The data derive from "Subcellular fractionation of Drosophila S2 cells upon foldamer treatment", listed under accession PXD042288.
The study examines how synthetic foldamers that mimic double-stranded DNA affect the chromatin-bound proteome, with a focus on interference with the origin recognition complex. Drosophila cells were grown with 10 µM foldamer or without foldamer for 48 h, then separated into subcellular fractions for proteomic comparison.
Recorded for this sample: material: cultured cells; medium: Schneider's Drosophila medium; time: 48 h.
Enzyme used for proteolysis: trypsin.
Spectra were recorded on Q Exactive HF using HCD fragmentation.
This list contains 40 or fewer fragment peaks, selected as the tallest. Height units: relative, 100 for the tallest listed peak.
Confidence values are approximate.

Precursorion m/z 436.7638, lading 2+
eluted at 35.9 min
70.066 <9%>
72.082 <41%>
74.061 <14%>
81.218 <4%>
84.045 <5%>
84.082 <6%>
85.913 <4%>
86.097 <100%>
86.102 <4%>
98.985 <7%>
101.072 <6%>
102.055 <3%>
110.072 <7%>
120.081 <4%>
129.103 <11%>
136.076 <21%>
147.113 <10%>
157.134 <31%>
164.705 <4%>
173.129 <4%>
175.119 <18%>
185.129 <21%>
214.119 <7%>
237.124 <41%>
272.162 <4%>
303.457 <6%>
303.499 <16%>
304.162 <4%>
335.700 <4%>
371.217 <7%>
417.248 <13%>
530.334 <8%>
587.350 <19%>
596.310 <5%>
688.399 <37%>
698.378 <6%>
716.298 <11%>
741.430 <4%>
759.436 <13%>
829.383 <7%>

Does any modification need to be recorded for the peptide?
No, none to report.

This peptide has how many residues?
8 residues.

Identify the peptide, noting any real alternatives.
LATGLIER
Assignment confidence: firm

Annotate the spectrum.
y1 = 175.12, y2 = 304.16, y3 = 417.25, y4 = 530.33, y5 = 587.35, y6 = 688.40, y7 = 759.44, b2 = 185.13, y6-H2O^2+ = 335.70, y7-H2O = 741.43, y7-H2O^2+ = 371.22, a2 = 157.13, internal-TGL = 272.16, immonium T = 74.06, immonium E-H2O = 84.05, immonium L/I = 86.10, immonium E = 102.06

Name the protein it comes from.
Karst, isoform E (kst, A8JNJ6), residues 3208 to 3215.

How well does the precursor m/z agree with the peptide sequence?
m/z calculated: 436.7636. Resulting error: +0.4 ppm.

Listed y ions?
y1, y2, y3, y4, y5, y6 and y7.

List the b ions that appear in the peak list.
b2.